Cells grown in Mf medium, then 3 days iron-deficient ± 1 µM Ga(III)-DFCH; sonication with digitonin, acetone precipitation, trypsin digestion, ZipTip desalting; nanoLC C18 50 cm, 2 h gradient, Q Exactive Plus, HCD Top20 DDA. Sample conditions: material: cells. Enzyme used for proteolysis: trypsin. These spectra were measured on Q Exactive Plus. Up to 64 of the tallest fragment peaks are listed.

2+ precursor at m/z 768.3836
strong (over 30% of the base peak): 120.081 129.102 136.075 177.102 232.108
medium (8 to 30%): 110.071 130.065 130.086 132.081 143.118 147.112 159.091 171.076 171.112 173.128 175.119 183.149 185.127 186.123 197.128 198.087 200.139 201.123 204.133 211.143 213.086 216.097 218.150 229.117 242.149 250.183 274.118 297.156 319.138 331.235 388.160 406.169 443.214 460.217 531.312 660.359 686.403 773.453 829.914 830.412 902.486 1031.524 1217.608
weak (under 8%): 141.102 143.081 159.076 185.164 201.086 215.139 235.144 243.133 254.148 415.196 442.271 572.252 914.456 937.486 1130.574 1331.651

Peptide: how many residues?
It has 13 residues.

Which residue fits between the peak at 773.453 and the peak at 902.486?
Difference 129.033, in line with glutamate (E) (residue mass 129.043).

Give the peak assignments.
{"147.112": "y1 +K", "218.150": "y2 +A", "331.235": "y3 +I", "531.312": "y5 +AE", "660.359": "y6 +E", "773.453": "y7 +I", "902.486": "y8 +E", "1031.524": "y9 +E", "1130.574": "y10 +V", "1217.608": "y11 +S", "1331.651": "y12 +N", "319.138": "b2 +[Carbamidomethyl]-FN", "406.169": "b3 +S", "129.102": "y1-H2O", "130.086": "y1-NH3", "200.139": "y2-H2O", "201.123": "y2-NH3", "442.271": "y4-H2O", "388.160": "b3-H2O", "177.102": "a1", "443.214": "EIEA internal", "120.081": "imm(F)"}

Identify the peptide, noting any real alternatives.
[Carbamidomethyl]-FNSVEEIEAEIAK
Est. probability: 85%
Next best: none of these, probability 15%

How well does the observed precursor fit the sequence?
The expected m/z is 768.3830, making the error +0.7 ppm.